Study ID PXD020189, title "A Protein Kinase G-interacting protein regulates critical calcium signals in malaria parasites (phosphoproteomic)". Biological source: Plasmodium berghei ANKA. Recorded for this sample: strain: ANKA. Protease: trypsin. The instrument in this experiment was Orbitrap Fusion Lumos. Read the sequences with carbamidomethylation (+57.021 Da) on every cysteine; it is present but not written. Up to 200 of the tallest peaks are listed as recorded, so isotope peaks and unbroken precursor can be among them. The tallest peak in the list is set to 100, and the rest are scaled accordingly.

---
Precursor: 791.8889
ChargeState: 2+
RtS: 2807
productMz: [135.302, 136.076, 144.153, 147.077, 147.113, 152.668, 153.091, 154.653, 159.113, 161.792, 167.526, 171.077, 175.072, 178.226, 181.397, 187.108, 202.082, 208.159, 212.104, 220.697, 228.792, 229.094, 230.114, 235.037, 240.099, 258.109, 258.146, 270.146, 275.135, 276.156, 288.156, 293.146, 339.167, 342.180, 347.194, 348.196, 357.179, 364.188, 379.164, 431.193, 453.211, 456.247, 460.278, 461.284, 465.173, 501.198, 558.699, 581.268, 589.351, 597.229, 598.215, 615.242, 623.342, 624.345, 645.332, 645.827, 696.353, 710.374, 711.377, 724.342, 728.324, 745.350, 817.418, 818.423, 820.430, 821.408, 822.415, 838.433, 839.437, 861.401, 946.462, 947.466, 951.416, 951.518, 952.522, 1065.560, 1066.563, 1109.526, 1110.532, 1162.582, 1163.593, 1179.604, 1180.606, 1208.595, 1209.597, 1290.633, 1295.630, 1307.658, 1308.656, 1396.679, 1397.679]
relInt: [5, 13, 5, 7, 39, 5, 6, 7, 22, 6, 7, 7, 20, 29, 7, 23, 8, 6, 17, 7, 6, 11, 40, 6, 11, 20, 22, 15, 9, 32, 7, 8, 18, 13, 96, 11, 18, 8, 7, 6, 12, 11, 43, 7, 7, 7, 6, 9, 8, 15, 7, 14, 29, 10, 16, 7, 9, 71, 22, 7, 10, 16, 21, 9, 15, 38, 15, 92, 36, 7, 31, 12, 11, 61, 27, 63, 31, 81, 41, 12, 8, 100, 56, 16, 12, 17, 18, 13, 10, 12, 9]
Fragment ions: 147.113 (y1), 276.156 (y2), 347.194 (y3), 460.278 (y4), 623.342 (y5), 710.374 (y6), 838.433 (y7), 951.518 (y8), 1065.560 (y9), 1179.604 (y10), 1307.658 (y11), 175.072 (b2), 745.350 (b7), 258.146 (y2-H2O), 820.430 (y7-H2O), 821.408 (y7-NH3), 1162.582 (y10-NH3), 1290.633 (y11-NH3), 645.332 (y11-H2O²⁺), 258.109 (b3-H2O), 501.198 (b5-NH3), 615.242 (b6-NH3), 728.324 (b7-NH3), 147.077 (a2), 212.104 (internal TQ-H2O), 229.094 (internal NN), 230.114 (internal TQ), 342.180 (internal NNI), 364.188 (internal SYI), 379.164 (internal QSY), 431.193 (internal STQN), 136.076 (Imm-Y), 348.196 (y3 13C), 461.284 (y4 13C), 624.345 (y5 13C), 711.377 (y6 13C), 822.415 (y7-NH3 13C), 839.437 (y7 13C), 952.522 (y8 13C), 1066.563 (y9 13C), 1163.593 (y10-NH3 13C), 1180.606 (y10 13C), 1308.656 (y11 13C)
Top candidate: SSTQNNIQSYIAEK
ID confidence: firm, 99%
Mods: none
Molecular formula: C66H107N19O26
Precursor error: -0.1 ppm
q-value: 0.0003
Neutral mass: 1581.763 Da